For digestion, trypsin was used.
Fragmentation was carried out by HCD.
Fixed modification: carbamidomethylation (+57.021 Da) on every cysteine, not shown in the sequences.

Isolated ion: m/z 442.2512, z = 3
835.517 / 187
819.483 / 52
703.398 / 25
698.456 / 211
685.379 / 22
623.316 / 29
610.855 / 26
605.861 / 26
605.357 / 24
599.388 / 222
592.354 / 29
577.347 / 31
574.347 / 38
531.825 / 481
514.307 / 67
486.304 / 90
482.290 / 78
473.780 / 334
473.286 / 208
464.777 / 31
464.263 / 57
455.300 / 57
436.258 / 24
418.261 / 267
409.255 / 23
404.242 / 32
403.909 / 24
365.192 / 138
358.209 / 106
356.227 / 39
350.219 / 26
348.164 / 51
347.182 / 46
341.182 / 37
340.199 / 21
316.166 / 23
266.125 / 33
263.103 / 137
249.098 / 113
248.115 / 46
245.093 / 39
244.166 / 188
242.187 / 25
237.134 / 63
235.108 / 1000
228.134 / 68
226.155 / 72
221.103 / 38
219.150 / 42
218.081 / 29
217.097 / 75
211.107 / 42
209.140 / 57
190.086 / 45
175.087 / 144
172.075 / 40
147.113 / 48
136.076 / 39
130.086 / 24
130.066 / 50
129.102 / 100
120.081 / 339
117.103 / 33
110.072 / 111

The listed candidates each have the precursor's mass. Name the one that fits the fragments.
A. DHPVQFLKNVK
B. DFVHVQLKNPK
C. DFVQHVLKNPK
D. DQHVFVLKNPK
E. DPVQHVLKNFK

Select C (DFVQHVLKNPK). The counts of b and y ions that match are 2 for A, 9 for B, 12 for C, 7 for D and 2 for E.

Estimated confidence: 99%
Labelled peaks:
  235.11 a2
  531.83 y9^2+
  120.08 imm. F
  473.78 y8-17^2+
  418.26 y7^2+
  599.39 y5
  698.46 y6
  244.17 y2
  835.52 y7
  365.19 int VQH
  263.10 b2
  110.07 imm. H
  358.21 y3
  129.10 y1-18
  486.30 y4
  482.29 y8^2+
  226.16 y2-18
  228.13 int VQ
  237.13 int HV
  455.30 int VLKN
  464.26 int VQHV
  209.14 int HV-28
  147.11 y1
  245.09 b2-18
  356.23 int LKN
  341.18 y3-17
  266.13 int QH
  404.24 y10^3+ 13C
  605.86 y10^2+ 13C
  350.22 int HVL
  242.19 int LK
  403.91 y10^3+
  605.36 y10^2+
  130.09 y1-17
  340.20 y3-18